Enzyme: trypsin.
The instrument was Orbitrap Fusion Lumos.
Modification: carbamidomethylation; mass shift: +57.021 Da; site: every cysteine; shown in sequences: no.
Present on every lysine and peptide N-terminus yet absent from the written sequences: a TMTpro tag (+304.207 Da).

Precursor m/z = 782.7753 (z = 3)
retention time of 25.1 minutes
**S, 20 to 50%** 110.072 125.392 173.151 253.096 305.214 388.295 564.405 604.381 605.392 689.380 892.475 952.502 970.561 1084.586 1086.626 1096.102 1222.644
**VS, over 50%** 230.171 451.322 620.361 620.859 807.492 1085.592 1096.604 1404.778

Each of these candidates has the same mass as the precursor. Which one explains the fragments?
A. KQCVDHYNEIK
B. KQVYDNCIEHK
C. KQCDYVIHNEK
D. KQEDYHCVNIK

The answer is KQCVDHYNEIK, option A. Matched b and y ions by option: 6 for A, 1 for B, 1 for C and 2 for D.

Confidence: firm
Interpreted peaks: y1 451.32, y2 564.41, y4 807.49, y5 970.56, y7 1222.64, b5++ 620.36, H immonium 110.07, intact tag 305.21, b5++ isotope 620.86